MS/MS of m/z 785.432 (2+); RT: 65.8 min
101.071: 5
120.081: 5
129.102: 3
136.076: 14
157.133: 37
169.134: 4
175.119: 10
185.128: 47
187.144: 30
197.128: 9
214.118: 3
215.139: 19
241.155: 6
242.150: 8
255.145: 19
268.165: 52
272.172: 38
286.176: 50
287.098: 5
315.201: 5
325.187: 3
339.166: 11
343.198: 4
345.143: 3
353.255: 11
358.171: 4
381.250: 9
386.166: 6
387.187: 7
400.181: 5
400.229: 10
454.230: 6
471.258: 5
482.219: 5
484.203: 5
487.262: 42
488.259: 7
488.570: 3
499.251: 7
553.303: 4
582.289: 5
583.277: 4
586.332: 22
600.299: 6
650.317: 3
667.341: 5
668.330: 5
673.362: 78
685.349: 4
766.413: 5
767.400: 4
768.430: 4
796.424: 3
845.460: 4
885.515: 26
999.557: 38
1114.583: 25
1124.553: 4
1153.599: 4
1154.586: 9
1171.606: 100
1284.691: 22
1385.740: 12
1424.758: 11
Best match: ALTLGDNVLSVSQPR [0.99]
Mods: none | Backbone bonds with an ion: 12 of 14 | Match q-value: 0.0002 | From protein: DNA-binding protein modulo (mod, P13469) | Species: Drosophila melanogaster | Measured neutral mass: 1568.849 Da
Assignments:
  101.071 imm(Q)
  157.133 a2
  175.119 y1
  185.128 b2
  187.144 internal LT-CO
  197.128 internal LT-H2O
  214.118 internal NV
  215.139 internal LT
  255.145 y2-NH3
  268.165 b3-H2O
  272.172 y2
  286.176 b3
  287.098 internal GDN
  381.250 b4-H2O
  386.166 internal GDNV
  387.187 internal TLGD
  400.181 internal LGDN
  400.229 y3
  487.262 y4
  553.303 b6-H2O
  586.332 y5
  667.341 b7-H2O
  668.330 b7-NH3
  673.362 y6
  685.349 b7
  766.413 b8-H2O
  767.400 b8-NH3
  768.430 y7-H2O
  885.515 y8
  999.557 y9
  1114.583 y10
  1153.599 b12-NH3
  1154.586 y11-NH3
  1171.606 y11
  1284.691 y12
  1385.740 y13

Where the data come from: Sample origin: Drosophila melanogaster. The protease used was trypsin. How were the spectra acquired? On Q Exactive, using HCD.